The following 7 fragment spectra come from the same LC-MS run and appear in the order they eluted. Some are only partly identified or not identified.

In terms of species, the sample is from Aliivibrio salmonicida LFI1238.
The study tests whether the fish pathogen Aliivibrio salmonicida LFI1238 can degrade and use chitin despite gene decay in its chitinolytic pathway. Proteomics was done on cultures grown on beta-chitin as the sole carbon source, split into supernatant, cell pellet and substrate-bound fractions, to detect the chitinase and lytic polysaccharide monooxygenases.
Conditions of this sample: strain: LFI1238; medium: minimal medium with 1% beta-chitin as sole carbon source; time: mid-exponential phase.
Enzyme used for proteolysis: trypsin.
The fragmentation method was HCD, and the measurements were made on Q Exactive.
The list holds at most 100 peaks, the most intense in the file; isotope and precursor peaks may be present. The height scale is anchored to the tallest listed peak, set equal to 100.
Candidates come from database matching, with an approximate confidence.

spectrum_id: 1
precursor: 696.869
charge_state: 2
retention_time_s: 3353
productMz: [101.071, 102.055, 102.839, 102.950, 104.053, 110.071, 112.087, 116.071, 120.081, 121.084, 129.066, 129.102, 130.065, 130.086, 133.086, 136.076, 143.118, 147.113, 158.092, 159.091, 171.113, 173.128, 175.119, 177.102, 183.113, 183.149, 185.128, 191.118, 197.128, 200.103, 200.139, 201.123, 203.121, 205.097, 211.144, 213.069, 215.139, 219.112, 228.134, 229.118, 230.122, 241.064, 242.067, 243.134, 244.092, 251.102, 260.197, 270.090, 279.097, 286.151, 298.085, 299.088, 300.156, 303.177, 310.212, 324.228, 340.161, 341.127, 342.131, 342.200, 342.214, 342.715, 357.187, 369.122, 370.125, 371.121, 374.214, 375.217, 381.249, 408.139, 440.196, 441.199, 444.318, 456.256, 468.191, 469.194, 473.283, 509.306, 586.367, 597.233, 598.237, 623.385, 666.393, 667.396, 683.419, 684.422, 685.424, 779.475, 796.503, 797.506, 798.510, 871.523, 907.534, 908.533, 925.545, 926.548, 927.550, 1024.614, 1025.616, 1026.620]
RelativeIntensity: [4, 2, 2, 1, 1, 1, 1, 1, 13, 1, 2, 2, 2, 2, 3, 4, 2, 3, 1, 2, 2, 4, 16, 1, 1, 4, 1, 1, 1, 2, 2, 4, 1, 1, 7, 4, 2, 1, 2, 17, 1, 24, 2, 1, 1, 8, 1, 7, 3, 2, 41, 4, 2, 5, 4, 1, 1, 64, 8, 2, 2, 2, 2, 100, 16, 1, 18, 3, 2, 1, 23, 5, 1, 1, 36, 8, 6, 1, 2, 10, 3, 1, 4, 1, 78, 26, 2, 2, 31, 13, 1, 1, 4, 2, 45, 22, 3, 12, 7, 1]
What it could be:
* C(pyrocam)PGAVELPLVAQR [leaning, 75%]
* something else [doubtful, 25%]
Fragment ions: 101.071 -> Q immonium, 102.055 -> E immonium, 112.087 -> R-NH3 immonium, 129.066 -> int(GA), 143.118 -> int(AV-CO), 158.092 -> y1-NH3, 171.113 -> int(AV), 175.119 -> y1, 183.149 -> int(LP-CO), 200.103 -> int(AQ), 201.123 -> int(VE-CO), 211.144 -> int(LP), 213.069 -> a2, 215.139 -> int(EL-CO), 228.134 -> int(GAV), 229.118 -> int(VE), 230.122 -> int(VE)+i, 241.064 -> b2, 242.067 -> b2+i, 243.134 -> int(EL), 270.090 -> a3, 286.151 -> y2-NH3, 298.085 -> b3, 299.088 -> b3+i, 300.156 -> int(AVE), 303.177 -> y2, 310.212 -> int(PLV), 324.228 -> int(LPL), 341.127 -> a4, 342.131 -> a4+i, 342.200 -> int(VEL), 342.214 -> y6^2, 342.715 -> y6^2+i, 357.187 -> y3-NH3, 369.122 -> b4, 370.125 -> b4+i, 374.214 -> y3, 375.217 -> y3+i, 381.249 -> int(PLVA), 440.196 -> a5, 441.199 -> a5+i, 456.256 -> y4-NH3, 468.191 -> b5, 469.194 -> b5+i, 473.283 -> y4, 509.306 -> int(PLVAQ), 586.367 -> y5, 597.233 -> b6, 598.237 -> b6+i, 666.393 -> y6-NH3, 667.396 -> y6-NH3+i, 683.419 -> y6, 684.422 -> y6+i, 685.424 -> y6+2i, 779.475 -> y7-NH3, 796.503 -> y7, 797.506 -> y7+i, 798.510 -> y7+2i, 907.534 -> y8-H2O, 908.533 -> y8-H2O+i, 925.545 -> y8, 926.548 -> y8+i, 927.550 -> y8+2i, 1024.614 -> y9, 1025.616 -> y9+i, 1026.620 -> y9+2i

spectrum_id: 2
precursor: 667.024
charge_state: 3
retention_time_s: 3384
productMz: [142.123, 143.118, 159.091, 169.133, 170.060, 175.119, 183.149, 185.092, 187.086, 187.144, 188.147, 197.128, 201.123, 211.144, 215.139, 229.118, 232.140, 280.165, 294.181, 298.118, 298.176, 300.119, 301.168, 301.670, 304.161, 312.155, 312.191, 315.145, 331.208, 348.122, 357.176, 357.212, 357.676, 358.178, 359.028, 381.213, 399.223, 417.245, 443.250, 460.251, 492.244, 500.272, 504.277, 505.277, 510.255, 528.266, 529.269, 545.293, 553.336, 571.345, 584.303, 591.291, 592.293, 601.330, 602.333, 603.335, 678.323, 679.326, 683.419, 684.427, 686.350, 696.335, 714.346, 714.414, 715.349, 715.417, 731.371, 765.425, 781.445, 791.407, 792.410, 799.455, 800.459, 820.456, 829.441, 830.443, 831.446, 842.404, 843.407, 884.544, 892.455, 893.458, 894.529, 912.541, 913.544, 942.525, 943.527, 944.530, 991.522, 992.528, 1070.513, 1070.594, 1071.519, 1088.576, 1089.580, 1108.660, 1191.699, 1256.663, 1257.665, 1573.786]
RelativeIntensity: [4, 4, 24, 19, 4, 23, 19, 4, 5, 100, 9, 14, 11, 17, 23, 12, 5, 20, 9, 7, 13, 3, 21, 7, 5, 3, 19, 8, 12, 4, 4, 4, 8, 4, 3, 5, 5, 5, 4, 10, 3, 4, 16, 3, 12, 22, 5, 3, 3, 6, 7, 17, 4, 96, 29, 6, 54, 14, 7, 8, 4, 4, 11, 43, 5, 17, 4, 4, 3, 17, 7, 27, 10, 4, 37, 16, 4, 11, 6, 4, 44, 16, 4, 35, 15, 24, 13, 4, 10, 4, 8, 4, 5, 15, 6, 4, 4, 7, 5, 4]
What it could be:
* TIPLTSEWQLDLPSIER with an M+1 precursor [confident, 99%]
Calculated mass: 1997.0470 Da
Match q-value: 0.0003
Fragment ions: 159.091 -> W immonium, 175.119 -> y1, 183.149 -> int(IP-CO), 185.092 -> int(PS), 187.144 -> a2, 188.147 -> a2+i, 197.128 -> b2-H2O, 201.123 -> int(SI), 211.144 -> int(IP), 215.139 -> b2, 229.118 -> int(LD), 280.165 -> int(LPS-H2O), 294.181 -> b3-H2O, 298.176 -> int(LPS), 301.168 -> y5^2, 301.670 -> y5^2+i, 304.161 -> y2, 312.191 -> b3, 315.145 -> int(WQ), 357.176 -> int(QLD), 399.223 -> int(PLTS), 417.245 -> y3, 504.277 -> y4, 505.277 -> y4+i, 528.266 -> int(PLTSE), 529.269 -> int(PLTSE)+i, 584.303 -> y5-NH3, 601.330 -> y5, 602.333 -> y5+i, 603.335 -> y5+2i, 714.346 -> int(PLTSEW), 714.414 -> y6, 715.349 -> int(PLTSEW)+i, 715.417 -> y6+i, 829.441 -> y7, 830.443 -> y7+i, 831.446 -> y7+2i, 942.525 -> y8, 943.527 -> y8+i, 944.530 -> y8+2i, 1256.663 -> y10, 1257.665 -> y10+i, 1573.786 -> y13

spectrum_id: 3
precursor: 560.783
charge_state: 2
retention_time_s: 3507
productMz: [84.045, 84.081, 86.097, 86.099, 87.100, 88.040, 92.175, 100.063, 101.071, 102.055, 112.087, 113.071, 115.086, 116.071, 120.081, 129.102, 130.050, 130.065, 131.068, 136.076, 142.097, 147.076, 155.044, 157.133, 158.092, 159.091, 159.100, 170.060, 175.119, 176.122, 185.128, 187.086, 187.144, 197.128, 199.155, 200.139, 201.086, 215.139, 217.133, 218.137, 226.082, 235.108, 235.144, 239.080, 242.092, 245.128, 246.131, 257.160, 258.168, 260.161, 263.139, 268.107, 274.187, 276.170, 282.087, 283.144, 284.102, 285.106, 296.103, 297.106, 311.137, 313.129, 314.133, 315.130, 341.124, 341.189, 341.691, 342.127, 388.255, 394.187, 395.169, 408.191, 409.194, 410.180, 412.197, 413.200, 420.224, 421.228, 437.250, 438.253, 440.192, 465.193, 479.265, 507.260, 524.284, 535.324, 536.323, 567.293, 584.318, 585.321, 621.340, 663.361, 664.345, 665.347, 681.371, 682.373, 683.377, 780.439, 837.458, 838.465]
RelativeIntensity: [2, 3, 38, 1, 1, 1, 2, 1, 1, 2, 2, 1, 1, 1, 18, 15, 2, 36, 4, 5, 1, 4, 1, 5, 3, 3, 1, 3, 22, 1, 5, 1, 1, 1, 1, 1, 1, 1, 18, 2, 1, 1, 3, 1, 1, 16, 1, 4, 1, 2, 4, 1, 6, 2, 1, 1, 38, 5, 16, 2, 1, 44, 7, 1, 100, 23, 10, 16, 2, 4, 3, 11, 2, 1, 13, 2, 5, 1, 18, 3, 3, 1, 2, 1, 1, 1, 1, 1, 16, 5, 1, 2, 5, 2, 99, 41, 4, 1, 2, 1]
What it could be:
* WN(-nh3)GVPFYVR [leaning, 75%]
* something else [doubtful, 25%]
Fragment ions: 112.087 -> R-NH3 immonium, 120.081 -> F immonium, 136.076 -> Y immonium, 155.044 -> int(N(-nh3)G), 158.092 -> y1-NH3, 159.091 -> W immonium, 175.119 -> y1, 176.122 -> y1+i, 197.128 -> int(VP), 217.133 -> int(PF-CO), 218.137 -> int(PF-CO)+i, 235.144 -> int(YV-CO), 245.128 -> int(PF), 246.131 -> int(PF)+i, 257.160 -> y2-NH3, 263.139 -> int(YV), 274.187 -> y2, 283.144 -> int(FY-CO), 284.102 -> b2, 285.106 -> b2+i, 311.137 -> int(FY), 313.129 -> a3, 314.133 -> a3+i, 341.124 -> b3, 341.189 -> y5^2, 341.691 -> y5^2+i, 342.127 -> b3+i, 408.191 -> int(PFY), 409.194 -> int(PFY)+i, 412.197 -> a4, 413.200 -> a4+i, 420.224 -> y3-NH3, 421.228 -> y3-NH3+i, 437.250 -> y3, 438.253 -> y3+i, 440.192 -> b4, 507.260 -> int(VPFY), 567.293 -> y4-NH3, 584.318 -> y4, 585.321 -> y4+i, 664.345 -> y5-NH3, 665.347 -> y5-NH3+i, 681.371 -> y5, 682.373 -> y5+i, 683.377 -> y5+2i, 780.439 -> y6, 837.458 -> y7, 838.465 -> y7+i

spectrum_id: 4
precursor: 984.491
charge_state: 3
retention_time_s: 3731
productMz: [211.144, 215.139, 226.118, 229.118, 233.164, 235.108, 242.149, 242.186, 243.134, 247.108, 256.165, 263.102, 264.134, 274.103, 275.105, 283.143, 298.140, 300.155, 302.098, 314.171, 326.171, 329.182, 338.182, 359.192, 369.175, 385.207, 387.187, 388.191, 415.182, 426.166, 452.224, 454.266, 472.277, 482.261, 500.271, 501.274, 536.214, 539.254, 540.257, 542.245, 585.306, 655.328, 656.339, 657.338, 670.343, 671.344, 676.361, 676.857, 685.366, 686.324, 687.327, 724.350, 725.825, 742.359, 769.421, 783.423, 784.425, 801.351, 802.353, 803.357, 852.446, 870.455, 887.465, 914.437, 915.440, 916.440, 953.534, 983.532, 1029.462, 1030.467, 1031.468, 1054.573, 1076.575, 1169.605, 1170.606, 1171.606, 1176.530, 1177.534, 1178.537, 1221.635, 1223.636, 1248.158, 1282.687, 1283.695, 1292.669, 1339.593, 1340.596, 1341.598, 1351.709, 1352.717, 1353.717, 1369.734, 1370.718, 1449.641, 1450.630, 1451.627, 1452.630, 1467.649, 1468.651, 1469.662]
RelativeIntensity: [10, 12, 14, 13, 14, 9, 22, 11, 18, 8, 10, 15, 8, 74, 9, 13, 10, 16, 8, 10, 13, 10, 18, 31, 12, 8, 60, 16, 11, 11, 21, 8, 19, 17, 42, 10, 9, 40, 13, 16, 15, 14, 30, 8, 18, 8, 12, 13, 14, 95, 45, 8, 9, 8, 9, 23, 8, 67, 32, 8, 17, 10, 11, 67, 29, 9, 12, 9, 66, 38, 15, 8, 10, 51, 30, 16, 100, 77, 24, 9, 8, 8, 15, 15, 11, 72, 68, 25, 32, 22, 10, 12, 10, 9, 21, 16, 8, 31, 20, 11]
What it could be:
* SADLIKPIDTDLSLQYFDLDFSNYR with an M+2 precursor [confident, 99%]
Calculated mass: 2948.4444 Da
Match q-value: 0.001
Fragment ions: 211.144 -> int(PI), 229.118 -> int(DL), 235.108 -> int(FS), 242.149 -> int(LQ), 242.186 -> int(IK), 263.102 -> int(FD), 274.103 -> b3, 275.105 -> b3+i, 300.155 -> int(ADL), 326.171 -> int(PID), 329.182 -> int(SLQ), 338.182 -> y2, 359.192 -> a4, 369.175 -> b4-H2O, 387.187 -> b4, 388.191 -> b4+i, 426.166 -> int(YFD), 452.224 -> y3, 454.266 -> int(KPID), 472.277 -> a5, 482.261 -> b5-H2O, 500.271 -> b5, 501.274 -> b5+i, 539.254 -> y4, 540.257 -> y4+i, 542.245 -> int(PIDTD), 585.306 -> b11^2, 655.328 -> int(PIDTDL), 676.361 -> b13-H2O^2, 676.857 -> b13-H2O^2+i, 685.366 -> b13^2, 686.324 -> y5, 687.327 -> y5+i, 801.351 -> y6, 802.353 -> y6+i, 803.357 -> y6+2i, 887.465 -> b16^2, 914.437 -> y7, 915.440 -> y7+i, 916.440 -> y7+2i, 953.534 -> b9, 1029.462 -> y8, 1030.467 -> y8+i, 1031.468 -> y8+2i, 1054.573 -> b10, 1169.605 -> b11, 1170.606 -> b11+i, 1171.606 -> b11+2i, 1176.530 -> y9, 1177.534 -> y9+i, 1178.537 -> y9+2i, 1282.687 -> b12, 1283.695 -> b12+i, 1339.593 -> y10, 1340.596 -> y10+i, 1341.598 -> y10+2i, 1351.709 -> b13-H2O, 1352.717 -> b13-H2O+i, 1353.717 -> b13-H2O+2i, 1449.641 -> y11-H2O, 1450.630 -> y11-NH3, 1451.627 -> y11-NH3+i, 1452.630 -> y11-NH3+2i, 1467.649 -> y11, 1468.651 -> y11+i, 1469.662 -> y11+2i

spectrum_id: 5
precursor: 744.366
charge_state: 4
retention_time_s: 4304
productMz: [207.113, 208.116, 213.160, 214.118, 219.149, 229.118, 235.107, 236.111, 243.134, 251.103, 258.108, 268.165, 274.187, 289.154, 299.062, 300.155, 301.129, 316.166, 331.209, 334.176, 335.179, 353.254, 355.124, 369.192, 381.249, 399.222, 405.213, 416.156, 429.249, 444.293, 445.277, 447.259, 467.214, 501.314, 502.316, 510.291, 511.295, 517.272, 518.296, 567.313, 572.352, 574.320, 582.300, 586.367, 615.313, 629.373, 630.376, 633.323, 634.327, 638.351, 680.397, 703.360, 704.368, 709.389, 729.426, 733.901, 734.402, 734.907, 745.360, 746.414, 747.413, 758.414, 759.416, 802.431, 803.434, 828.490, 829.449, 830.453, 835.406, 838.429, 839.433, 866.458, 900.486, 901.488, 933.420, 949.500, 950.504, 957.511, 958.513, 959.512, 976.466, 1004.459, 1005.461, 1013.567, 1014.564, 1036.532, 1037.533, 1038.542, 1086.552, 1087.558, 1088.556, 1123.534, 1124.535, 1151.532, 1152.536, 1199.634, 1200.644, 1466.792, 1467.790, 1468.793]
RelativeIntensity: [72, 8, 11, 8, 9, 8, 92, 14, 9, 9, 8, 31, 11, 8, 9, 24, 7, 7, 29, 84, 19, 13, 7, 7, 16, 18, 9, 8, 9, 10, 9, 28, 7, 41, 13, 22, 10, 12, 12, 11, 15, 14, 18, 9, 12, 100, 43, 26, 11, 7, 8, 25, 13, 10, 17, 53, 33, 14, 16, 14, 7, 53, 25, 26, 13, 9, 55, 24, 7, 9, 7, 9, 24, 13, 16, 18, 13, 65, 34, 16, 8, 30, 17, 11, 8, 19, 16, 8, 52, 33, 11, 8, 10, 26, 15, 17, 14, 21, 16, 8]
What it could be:
* NVRPDYMGAFWSLVNWSFVEENLAK with an M+2 precursor [fairly confident, 95%]
Calculated mass: 2971.4327 Da
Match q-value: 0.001
Fragment ions: 214.118 -> b2, 445.277 -> y4, 467.214 -> b8^2, 574.320 -> y5, 582.300 -> b5, 703.360 -> y6, 704.368 -> y6+i, 802.431 -> y7, 803.434 -> y7+i, 933.420 -> b8, 949.500 -> y8, 950.504 -> y8+i, 976.466 -> a9, 1004.459 -> b9, 1005.461 -> b9+i, 1036.532 -> y9, 1037.533 -> y9+i, 1038.542 -> y9+2i, 1123.534 -> a10, 1124.535 -> a10+i, 1151.532 -> b10, 1152.536 -> b10+i

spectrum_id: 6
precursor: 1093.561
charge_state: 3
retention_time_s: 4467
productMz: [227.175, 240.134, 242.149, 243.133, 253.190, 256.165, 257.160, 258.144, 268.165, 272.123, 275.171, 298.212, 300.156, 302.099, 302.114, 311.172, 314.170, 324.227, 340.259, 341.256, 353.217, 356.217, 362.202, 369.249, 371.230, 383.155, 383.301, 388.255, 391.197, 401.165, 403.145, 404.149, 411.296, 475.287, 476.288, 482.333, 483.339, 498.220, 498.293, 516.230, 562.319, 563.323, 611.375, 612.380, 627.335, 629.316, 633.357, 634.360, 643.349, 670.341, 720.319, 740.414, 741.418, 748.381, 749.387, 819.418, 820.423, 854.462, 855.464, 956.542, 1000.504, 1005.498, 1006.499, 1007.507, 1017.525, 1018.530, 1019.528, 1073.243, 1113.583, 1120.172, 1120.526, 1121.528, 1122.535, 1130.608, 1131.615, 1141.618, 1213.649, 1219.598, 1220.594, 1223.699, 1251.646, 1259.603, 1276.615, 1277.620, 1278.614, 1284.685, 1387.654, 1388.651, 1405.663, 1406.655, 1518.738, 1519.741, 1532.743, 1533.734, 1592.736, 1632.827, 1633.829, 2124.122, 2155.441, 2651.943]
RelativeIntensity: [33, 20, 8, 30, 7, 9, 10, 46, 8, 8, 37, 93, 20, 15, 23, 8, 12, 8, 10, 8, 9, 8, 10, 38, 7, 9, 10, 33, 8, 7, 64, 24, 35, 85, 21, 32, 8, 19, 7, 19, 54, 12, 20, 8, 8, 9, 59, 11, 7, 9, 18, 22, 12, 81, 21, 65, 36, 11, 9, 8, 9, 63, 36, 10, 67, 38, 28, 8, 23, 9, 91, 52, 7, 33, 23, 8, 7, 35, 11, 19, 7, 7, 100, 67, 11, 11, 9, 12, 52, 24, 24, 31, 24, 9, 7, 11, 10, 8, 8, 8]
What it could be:
* ALILAEENYITADDILLEGVDWADASSLQK with an M+2 precursor [confident, 99%]
Calculated mass: 3275.6449 Da
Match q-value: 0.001
Fragment ions: 227.175 -> int(LI), 242.149 -> int(LQ), 243.133 -> int(LE), 257.160 -> y2-H2O, 258.144 -> y2-NH3, 272.123 -> int(GVD), 275.171 -> y2, 298.212 -> b3, 300.156 -> int(LEG), 302.099 -> int(ADD), 302.114 -> int(DW), 314.170 -> int(LAE), 340.259 -> int(LIL), 356.217 -> int(LLE), 371.230 -> y3-NH3, 383.301 -> a4, 388.255 -> y3, 391.197 -> int(NYI), 401.165 -> int(EGVD), 403.145 -> int(TADD), 404.149 -> int(TADD)+i, 411.296 -> b4, 475.287 -> y4, 476.288 -> y4+i, 482.333 -> b5, 483.339 -> b5+i, 562.319 -> y5, 563.323 -> y5+i, 611.375 -> b6, 612.380 -> b6+i, 633.357 -> y6, 634.360 -> y6+i, 740.414 -> b7, 741.418 -> b7+i, 748.381 -> y7, 749.387 -> y7+i, 819.418 -> y8, 820.423 -> y8+i, 854.462 -> b8, 855.464 -> b8+i, 1000.504 -> b9-NH3, 1005.498 -> y9, 1006.499 -> y9+i, 1007.507 -> y9+2i, 1017.525 -> b9, 1018.530 -> b9+i, 1019.528 -> b9+2i, 1113.583 -> b10-NH3, 1120.526 -> y10, 1121.528 -> y10+i, 1122.535 -> y10+2i, 1130.608 -> b10, 1131.615 -> b10+i, 1213.649 -> b11-H2O, 1219.598 -> y11, 1220.594 -> y11+i, 1276.615 -> y12, 1277.620 -> y12+i, 1278.614 -> y12+2i, 1284.685 -> b12-H2O, 1387.654 -> y13-H2O, 1388.651 -> y13-H2O+i, 1405.663 -> y13, 1406.655 -> y13+i, 1518.738 -> y14, 1519.741 -> y14+i, 1532.743 -> b14, 1533.734 -> b14+i

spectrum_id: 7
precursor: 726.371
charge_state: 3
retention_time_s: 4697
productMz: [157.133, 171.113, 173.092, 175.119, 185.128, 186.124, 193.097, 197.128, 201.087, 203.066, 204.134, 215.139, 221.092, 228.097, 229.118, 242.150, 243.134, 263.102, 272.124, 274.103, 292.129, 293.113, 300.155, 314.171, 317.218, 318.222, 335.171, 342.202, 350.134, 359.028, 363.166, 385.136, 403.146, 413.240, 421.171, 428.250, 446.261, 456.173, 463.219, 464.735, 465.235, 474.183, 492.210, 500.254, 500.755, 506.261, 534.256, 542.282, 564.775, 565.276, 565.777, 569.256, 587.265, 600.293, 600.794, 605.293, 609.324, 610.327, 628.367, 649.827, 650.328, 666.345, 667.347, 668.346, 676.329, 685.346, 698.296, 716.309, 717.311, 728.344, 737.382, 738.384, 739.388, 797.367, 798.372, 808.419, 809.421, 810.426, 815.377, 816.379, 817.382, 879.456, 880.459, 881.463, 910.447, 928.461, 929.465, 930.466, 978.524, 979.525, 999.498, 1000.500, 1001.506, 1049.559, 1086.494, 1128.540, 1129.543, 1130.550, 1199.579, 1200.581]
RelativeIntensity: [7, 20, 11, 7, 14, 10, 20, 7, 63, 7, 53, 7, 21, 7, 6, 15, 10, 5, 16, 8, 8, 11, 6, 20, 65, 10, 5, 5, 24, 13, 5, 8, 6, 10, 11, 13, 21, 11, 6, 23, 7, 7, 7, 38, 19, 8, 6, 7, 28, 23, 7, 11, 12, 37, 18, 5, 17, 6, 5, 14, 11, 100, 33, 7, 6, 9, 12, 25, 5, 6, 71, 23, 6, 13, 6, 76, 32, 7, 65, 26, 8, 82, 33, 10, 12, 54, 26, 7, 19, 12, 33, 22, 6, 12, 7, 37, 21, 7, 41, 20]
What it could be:
* SN(deam)AEALEVIAEAVAAAGYELGK [fairly confident, 95%]
Calculated mass: 2176.0899 Da
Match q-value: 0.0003
Fragment ions: 157.133 -> int(AL-CO), 171.113 -> int(AV), 173.092 -> int(AE-CO), 185.128 -> int(AL), 186.124 -> y2-H2O, 193.097 -> int(GY-CO), 201.087 -> int(AE), 203.066 -> b2, 204.134 -> y2, 215.139 -> int(LE-CO), 221.092 -> int(GY), 229.118 -> int(EV), 242.150 -> int(AVA), 243.134 -> int(LE), 272.124 -> int(AEA), 274.103 -> b3, 292.129 -> int(AGY), 293.113 -> int(YE), 300.155 -> int(EAV), 314.171 -> int(EAL), 317.218 -> y3, 318.222 -> y3+i, 342.202 -> int(LEV), 350.134 -> int(GYE), 363.166 -> int(AAGY), 385.136 -> b4-H2O, 403.146 -> b4, 413.240 -> int(ALEV), 421.171 -> int(AGYE), 428.250 -> y4-H2O, 446.261 -> y4, 456.173 -> b5-H2O, 463.219 -> int(GYEL), 474.183 -> b5, 569.256 -> b6-H2O, 587.265 -> b6, 609.324 -> y5, 610.327 -> y5+i, 666.345 -> y6, 667.347 -> y6+i, 668.346 -> y6+2i, 698.296 -> b7-H2O, 716.309 -> b7, 717.311 -> b7+i, 737.382 -> y7, 738.384 -> y7+i, 739.388 -> y7+2i, 797.367 -> b8-H2O, 798.372 -> b8-H2O+i, 808.419 -> y8, 809.421 -> y8+i, 810.426 -> y8+2i, 815.377 -> b8, 816.379 -> b8+i, 817.382 -> b8+2i, 879.456 -> y9, 880.459 -> y9+i, 881.463 -> y9+2i, 910.447 -> b9-H2O, 928.461 -> b9, 929.465 -> b9+i, 930.466 -> b9+2i, 978.524 -> y10, 979.525 -> y10+i, 999.498 -> b10, 1000.500 -> b10+i, 1001.506 -> b10+2i, 1049.559 -> y11, 1128.540 -> b11, 1129.543 -> b11+i, 1130.550 -> b11+2i, 1199.579 -> b12, 1200.581 -> b12+i